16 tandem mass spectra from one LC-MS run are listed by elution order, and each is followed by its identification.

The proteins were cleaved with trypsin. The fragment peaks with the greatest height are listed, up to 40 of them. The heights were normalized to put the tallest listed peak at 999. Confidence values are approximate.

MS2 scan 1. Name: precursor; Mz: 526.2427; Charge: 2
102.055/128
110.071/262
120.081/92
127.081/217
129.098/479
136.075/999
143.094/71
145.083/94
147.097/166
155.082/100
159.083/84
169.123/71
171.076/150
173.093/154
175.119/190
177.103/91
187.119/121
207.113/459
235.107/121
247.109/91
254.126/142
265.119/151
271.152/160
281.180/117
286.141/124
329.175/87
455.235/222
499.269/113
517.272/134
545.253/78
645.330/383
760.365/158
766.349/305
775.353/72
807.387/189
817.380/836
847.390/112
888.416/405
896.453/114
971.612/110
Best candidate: YAGDGAQVDR [99%]
Matched intensity: 45%
Peak annotations:
136.075,Imm-Y
817.380,y8
207.113,a2
888.416,y9
645.330,y6
175.119,y1
760.365,y7
517.272,y4
235.107,b2

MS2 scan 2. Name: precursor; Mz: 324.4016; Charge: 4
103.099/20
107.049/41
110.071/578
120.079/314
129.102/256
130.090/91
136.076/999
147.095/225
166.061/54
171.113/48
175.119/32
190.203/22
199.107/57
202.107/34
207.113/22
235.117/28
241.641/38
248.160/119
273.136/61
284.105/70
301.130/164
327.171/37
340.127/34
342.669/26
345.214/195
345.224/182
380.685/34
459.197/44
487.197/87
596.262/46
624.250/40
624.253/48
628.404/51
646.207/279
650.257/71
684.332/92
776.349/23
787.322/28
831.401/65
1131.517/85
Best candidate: YYHFSDHPTK [98%]
Matched intensity: 68%
Peak annotations:
136.076,Imm-Y
110.071,Imm-H
120.079,Imm-F
129.102,y1-H2O
345.214,y3
301.130,int(YH)
248.160,y2
684.332,y6
487.197,int(HFSD)
1131.517,y9
831.401,y7
273.136,int(YH-CO)
199.107,int(PT)
171.113,int(PT-CO)
241.641,y4²⁺
340.127,int(SDH)
342.669,y6²⁺

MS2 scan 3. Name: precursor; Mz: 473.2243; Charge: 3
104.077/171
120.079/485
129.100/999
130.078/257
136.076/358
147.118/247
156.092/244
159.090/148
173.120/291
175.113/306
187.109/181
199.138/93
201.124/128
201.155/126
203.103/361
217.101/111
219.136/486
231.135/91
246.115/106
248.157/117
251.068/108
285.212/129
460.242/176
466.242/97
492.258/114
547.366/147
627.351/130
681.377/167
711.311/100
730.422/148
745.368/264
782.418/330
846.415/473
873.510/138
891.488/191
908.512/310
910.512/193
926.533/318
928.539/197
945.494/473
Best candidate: HTNLEAEYPDTK [90%]
Matched intensity: 9%
Peak annotations:
136.076,Imm-Y
460.242,y4
248.157,y2
466.242,b4
231.135,y2-NH3

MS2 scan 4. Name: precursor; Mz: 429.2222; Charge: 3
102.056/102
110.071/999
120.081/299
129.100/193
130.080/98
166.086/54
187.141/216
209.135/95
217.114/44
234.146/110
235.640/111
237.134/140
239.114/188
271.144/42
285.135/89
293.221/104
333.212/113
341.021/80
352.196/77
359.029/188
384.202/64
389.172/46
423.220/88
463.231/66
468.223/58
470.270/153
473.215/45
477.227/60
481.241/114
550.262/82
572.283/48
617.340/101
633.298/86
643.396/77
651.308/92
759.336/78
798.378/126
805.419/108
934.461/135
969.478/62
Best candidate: HTIESTFHVSK [99%]
Matched intensity: 70%
Peak annotations:
110.071,Imm-H
120.081,Imm-F
239.114,b2
470.270,y4
237.134,int(HV)
934.461,y8
798.378,b7-H2O
481.241,b4
333.212,y3
235.640,y4²⁺
234.146,y2
805.419,y7
102.056,Imm-E
617.340,y5
651.308,b6-H2O
285.135,int(FH)
423.220,parent-H2O³⁺
550.262,b5-H2O
352.196,b3
463.231,b4-H2O
384.202,int(FHV)
477.227,b8²⁺
468.223,b8-H2O²⁺
473.215,int(STFH)

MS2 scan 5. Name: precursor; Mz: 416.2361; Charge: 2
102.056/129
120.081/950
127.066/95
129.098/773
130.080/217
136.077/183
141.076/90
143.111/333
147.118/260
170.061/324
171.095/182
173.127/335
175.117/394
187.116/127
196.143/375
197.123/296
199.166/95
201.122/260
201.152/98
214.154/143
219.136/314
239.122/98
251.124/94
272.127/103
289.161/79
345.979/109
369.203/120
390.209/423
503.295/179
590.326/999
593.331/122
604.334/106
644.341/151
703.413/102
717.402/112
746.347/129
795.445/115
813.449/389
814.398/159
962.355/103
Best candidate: QLSLTNR [99%]
Matched intensity: 24%
Peak annotations:
590.326,y5
390.209,y3
175.117,y1
503.295,y4
214.154,a2
703.413,y6
289.161,y2

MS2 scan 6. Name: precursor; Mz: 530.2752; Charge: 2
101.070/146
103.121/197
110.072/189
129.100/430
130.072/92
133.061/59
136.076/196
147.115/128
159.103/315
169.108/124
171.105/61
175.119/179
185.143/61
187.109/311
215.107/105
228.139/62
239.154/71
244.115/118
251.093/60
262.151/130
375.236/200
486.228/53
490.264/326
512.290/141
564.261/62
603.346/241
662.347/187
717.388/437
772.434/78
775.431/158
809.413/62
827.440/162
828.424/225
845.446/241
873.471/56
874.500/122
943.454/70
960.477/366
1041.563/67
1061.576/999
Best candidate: VDQNLDISR [99%]
Matched intensity: 43%
Peak annotations:
717.388,y6
960.477,y8
490.264,y4
187.109,a2
603.346,y5
845.446,y7
828.424,y7-NH3
375.236,y3
175.119,y1
827.440,y7-H2O
101.070,Imm-Q
262.151,y2
215.107,b2
943.454,y8-NH3

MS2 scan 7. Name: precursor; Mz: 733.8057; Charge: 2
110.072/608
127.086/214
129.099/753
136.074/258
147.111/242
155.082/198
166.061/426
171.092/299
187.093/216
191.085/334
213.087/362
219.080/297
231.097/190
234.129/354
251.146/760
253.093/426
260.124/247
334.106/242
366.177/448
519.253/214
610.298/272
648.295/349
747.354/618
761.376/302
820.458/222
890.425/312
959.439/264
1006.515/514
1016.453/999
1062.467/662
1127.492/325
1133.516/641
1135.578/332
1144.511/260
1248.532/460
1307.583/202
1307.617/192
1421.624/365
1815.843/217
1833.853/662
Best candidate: M(ox)ADAGDELEADASR [99%]
Matched intensity: 26%
Peak annotations:
1062.467,y10
1133.516,y11
1248.532,y12
648.295,y6
191.085,a2
890.425,y8
761.376,y7
219.080,b2
334.106,b3
519.253,y5
155.082,b2-CH4SO

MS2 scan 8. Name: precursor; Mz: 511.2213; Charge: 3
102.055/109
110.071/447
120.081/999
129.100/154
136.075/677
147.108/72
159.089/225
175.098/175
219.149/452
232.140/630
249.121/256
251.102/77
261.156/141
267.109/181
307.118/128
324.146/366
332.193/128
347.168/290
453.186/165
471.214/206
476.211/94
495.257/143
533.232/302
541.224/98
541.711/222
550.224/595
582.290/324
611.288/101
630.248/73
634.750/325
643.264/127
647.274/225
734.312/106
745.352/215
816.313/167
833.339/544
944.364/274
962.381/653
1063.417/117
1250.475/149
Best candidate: VFWHEGENGEDGR [99%]
Matched intensity: 70%
Peak annotations:
120.081,Imm-F
962.381,y9
232.140,y2
550.224,y10²⁺
833.339,y8
219.149,a2
110.071,Imm-H
324.146,int(WH)
634.750,y11-NH3²⁺
533.232,y5
347.168,y3
944.364,y9-H2O
647.274,y6
541.711,y10-NH3²⁺
471.214,int(FWH)
267.109,int(HE)
816.313,y8-NH3
453.186,int(WHE)
643.264,y11²⁺
102.055,Imm-E
541.224,y10-H2O²⁺
476.211,y4
630.248,y6-NH3

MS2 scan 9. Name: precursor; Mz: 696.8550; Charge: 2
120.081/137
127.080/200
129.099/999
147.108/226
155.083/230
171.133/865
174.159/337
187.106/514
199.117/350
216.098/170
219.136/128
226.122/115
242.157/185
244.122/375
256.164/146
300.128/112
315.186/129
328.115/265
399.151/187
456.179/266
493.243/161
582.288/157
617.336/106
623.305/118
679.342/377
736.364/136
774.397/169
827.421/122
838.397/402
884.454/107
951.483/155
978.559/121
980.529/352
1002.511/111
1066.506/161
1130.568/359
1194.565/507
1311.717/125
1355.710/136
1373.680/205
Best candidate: VVGADISQTM(ox)VEK [90%]
Matched intensity: 21%
Peak annotations:
1194.565,y11
838.397,y7
1130.568,y11-CH4SO
774.397,y7-CH4SO
1066.506,y9
951.483,y8
256.164,b3
623.305,y5
1002.511,y9-CH4SO

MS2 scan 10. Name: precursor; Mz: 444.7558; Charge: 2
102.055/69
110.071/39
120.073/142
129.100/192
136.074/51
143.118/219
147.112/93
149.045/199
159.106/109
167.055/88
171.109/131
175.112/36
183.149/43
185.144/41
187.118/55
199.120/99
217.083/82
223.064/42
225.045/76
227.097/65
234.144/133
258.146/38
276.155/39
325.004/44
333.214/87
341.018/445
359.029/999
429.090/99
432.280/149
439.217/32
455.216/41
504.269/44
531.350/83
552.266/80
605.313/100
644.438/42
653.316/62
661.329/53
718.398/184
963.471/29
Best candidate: EDLVVVSK [98%]
Matched intensity: 17%
Peak annotations:
432.280,y4
234.144,y2
147.112,y1
333.214,y3
531.350,y5
217.083,a2
102.055,a1
644.438,y6
439.217,b4-H2O

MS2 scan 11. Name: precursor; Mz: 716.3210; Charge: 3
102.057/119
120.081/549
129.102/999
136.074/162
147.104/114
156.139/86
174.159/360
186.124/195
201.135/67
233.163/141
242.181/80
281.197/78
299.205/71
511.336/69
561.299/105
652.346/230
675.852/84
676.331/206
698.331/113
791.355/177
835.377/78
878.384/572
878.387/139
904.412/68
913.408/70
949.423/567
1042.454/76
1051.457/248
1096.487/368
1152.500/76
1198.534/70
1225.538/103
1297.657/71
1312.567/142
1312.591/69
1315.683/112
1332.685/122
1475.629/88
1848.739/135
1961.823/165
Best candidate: GKLDEEYSEFASDDEKER [99%]
Matched intensity: 56%
Peak annotations:
878.384,y7
949.423,y8
120.081,Imm-F
1096.487,y9
1051.457,b9
676.331,y5
186.124,b2
791.355,y6
1961.823,y16
136.074,Imm-Y
1312.567,y11
1848.739,y15
561.299,y4
1225.538,y10
1475.629,y12
281.197,b3-H2O
835.377,b7
299.205,b3
1198.534,b10
904.412,b8-H2O

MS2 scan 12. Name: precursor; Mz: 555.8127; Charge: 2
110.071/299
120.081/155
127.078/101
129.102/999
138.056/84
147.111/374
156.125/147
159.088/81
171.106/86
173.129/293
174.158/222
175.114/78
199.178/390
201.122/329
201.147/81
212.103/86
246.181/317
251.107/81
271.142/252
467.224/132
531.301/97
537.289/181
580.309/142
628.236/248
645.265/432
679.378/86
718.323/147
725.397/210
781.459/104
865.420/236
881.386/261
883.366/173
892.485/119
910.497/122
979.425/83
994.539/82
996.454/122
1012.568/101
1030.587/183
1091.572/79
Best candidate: SIEHLVADVK [99%]
Matched intensity: 43%
Peak annotations:
129.102,y1-H2O
147.111,y1
201.122,b2
246.181,y2
110.071,Imm-H
173.129,a2
580.309,b5
467.224,b4
910.497,y8
892.485,y8-H2O
781.459,y7
679.378,b6

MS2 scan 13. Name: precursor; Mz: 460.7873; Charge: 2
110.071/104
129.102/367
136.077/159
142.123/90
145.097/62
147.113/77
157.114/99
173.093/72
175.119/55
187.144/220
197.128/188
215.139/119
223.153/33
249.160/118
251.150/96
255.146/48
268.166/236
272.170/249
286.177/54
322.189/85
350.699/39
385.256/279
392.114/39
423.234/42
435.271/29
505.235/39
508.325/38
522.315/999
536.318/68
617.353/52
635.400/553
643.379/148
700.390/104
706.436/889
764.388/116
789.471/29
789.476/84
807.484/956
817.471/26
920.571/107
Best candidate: ITALHLPR [99%]
Matched intensity: 78%
Peak annotations:
522.315,y4
807.484,y7
706.436,y6
635.400,y5
385.256,y3
272.170,y2
268.166,b3-H2O
187.144,a2
197.128,b2-H2O
215.139,b2
920.571,parent
110.071,Imm-H
251.150,int(LH)
322.189,int(ALH)
173.093,int(TA)
536.318,b5
145.097,int(TA-CO)
175.119,y1
286.177,b3
255.146,y2-NH3
423.234,int(TALH)
508.325,a5
223.153,int(LH-CO)
789.471,y7-H2O
435.271,int(ALHL)

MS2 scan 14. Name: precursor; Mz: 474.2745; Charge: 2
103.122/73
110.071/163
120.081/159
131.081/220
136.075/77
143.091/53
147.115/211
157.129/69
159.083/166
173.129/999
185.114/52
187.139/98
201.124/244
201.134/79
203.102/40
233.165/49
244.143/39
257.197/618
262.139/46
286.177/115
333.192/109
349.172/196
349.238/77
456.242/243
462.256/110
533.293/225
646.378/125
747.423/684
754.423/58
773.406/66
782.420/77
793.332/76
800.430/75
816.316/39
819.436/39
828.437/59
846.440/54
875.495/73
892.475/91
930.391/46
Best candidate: TVTLAISDK [99%]
Matched intensity: 49%
Peak annotations:
173.129,a2
747.423,y7
201.124,b2
533.293,y5
147.115,y1
349.172,y3
646.378,y6
286.177,int(TLA)
462.256,y4
262.139,y2

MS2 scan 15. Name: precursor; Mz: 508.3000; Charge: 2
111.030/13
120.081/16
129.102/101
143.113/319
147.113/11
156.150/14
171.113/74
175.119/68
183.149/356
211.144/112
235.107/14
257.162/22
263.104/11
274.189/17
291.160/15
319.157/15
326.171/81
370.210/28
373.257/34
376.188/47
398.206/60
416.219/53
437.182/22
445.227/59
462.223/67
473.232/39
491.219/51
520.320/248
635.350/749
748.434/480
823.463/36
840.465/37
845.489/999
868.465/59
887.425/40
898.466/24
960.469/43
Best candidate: AVPLDFVVR [99%]
Matched intensity: 76%
Peak annotations:
845.489,y7
635.350,y5
748.434,y6
183.149,int(PL-CO)
520.320,y4
211.144,int(PL)
326.171,int(PLD)
171.113,b2
175.119,y1
376.188,int(LDF)
823.463,b8-H2O
373.257,y3
257.162,y2-NH3
274.189,y2
120.081,Imm-F
235.107,int(DF-CO)
263.104,int(DF)

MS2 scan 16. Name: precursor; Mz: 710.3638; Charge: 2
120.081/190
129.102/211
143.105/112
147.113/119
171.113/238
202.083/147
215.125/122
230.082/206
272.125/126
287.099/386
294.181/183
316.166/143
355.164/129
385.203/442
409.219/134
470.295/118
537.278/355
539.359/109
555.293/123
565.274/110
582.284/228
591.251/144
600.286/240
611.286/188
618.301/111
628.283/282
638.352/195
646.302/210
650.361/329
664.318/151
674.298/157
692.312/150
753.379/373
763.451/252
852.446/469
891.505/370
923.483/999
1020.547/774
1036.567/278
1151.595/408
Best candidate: DNGIEQLIQSFR [99%]
Matched intensity: 29%
Peak annotations:
1020.547,y8
287.099,b3
891.505,y7
537.278,y4
650.361,y5
763.451,y6
120.081,Imm-F
202.083,a2
409.219,y3
Likely interfering peptide: LGVDIAVDSTGVFK (2+), giving y1 147.113, b2 171.113, y2 294.181, y6 638.352, y7 753.379, y8 852.446, y9 923.483, y10 1036.567, y11 1151.595